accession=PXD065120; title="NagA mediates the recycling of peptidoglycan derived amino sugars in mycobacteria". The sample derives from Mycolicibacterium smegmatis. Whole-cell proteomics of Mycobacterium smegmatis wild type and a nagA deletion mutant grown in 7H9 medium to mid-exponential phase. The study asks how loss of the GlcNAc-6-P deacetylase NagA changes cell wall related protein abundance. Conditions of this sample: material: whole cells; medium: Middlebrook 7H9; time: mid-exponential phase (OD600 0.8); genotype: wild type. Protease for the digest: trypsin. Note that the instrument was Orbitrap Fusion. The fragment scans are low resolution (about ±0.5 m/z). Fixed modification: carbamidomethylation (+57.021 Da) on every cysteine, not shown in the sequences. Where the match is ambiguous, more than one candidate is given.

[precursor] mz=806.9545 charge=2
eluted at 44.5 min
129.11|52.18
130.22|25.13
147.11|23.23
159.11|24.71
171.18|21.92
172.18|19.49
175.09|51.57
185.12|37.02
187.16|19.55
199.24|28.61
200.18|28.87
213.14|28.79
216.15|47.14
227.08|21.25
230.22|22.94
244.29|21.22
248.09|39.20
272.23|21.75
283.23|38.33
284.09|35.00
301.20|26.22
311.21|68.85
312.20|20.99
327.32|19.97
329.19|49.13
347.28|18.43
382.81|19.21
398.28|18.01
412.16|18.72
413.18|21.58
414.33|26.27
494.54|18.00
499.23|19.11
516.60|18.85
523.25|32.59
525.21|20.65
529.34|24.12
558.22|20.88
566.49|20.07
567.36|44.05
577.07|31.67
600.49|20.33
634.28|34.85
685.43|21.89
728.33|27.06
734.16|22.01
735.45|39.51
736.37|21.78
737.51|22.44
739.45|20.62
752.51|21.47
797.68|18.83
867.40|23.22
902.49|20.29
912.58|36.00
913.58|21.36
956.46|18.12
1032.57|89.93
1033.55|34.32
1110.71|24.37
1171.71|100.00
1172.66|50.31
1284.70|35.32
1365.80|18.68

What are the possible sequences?
GGTLLGSDARPLGAVTK, probability 99%

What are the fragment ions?
y12 = 1171.71, b4-H2O = 311.21, y1-H2O = 129.11, y12 isotope = 1172.66, b4 = 329.19, b3 = 216.15, y2 = 248.09, y9 = 912.58, y13 = 1284.70, a5 = 414.33, a4 = 301.20, y1 = 147.11, y2-H2O = 230.22, b16 2+ = 734.16, y7 = 685.43, y9 isotope = 913.58, b6 = 499.23, b15 = 1365.80, y3 = 347.28

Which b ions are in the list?
b3, b4, b6, b15 and b16.

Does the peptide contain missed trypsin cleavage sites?
None.

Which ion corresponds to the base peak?
It is y12 at m/z 1171.71: the last 12 residues (GSDARPLGAVTK), charge 1+.

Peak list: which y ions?
y1, y2, y3, y7, y9, y12 and y13.